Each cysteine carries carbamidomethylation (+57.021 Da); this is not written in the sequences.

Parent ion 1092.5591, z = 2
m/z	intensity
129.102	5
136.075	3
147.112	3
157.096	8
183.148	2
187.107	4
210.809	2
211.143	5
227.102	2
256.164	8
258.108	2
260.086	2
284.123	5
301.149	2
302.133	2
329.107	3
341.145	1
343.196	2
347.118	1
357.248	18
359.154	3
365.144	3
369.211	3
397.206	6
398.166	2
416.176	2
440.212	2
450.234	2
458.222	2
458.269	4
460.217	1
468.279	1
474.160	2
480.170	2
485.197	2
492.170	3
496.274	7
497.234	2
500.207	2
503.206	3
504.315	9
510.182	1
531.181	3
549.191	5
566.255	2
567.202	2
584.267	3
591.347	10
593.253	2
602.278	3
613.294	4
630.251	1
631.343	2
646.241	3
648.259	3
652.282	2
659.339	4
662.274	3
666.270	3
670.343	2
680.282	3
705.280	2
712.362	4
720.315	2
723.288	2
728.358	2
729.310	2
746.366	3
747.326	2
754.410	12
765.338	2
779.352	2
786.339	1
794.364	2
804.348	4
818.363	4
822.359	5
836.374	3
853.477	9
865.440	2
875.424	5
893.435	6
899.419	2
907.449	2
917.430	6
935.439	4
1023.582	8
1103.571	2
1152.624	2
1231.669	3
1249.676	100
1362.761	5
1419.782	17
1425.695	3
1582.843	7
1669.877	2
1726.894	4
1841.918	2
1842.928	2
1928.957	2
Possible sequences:
#1 GVVSDGSYGIPEGIVYSFPIK	confident, 99%
Modified residues: none | Error: -5.2 ppm | Share of listed intensity explained: 72% | Cleavages seen: 17 of 20 | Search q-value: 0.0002 | Precursor neutral mass: 2183.104 Da | Cleavage: one end was not made by the enzyme
Ion assignments: 129.102 is a2 | 136.075 is immonium Y | 147.112 is y1 | 157.096 is b2 | 183.148 is internal IP-CO | 187.107 is internal VS | 211.143 is internal IP | 227.102 is internal PE | 256.164 is b3 | 260.086 is internal SDG | 284.123 is internal PEG | 302.133 is internal VSD | 343.196 is b4 | 347.118 is internal SDGS | 357.248 is y3 | 359.154 is internal VSDG | 365.144 is internal GSYG | 397.206 is internal GIPE | 398.166 is internal YSF | 440.212 is b5-H2O | 458.222 is b5 | 496.274 is internal PEGIV | 497.234 is b6-H2O | 504.315 is y4 | 584.267 is b7-H2O | 591.347 is y5 | 602.278 is b7 | 659.339 is internal PEGIVY | 747.326 is b8-H2O | 754.410 is y6 | 765.338 is b8 | 794.364 is a9 | 804.348 is b9-H2O | 822.359 is b9 | 853.477 is y7 | 907.449 is a10 | 917.430 is b10-H2O | 935.439 is b10 | 1023.582 is y9 | 1152.624 is y10 | 1231.669 is y11-H2O | 1249.676 is y11 | 1362.761 is y12 | 1419.782 is y13 | 1582.843 is y14 | 1669.877 is y15 | 1726.894 is y16 | 1841.918 is y17 | 1842.928 is y17 13C | 1928.957 is y18

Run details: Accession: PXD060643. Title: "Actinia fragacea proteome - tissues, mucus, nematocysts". Sample source (organism): Actinia fragacea. SDT lysis with sonication (tissues homogenised), FASP with trypsin digestion, C18 desalting; nano-LC-MS/MS on PepMap C18 column, Q Exactive HF, positive mode, data-dependent top-15 acquisition. The peptides come from proteins digested with trypsin. Acquired on Q Exactive HF.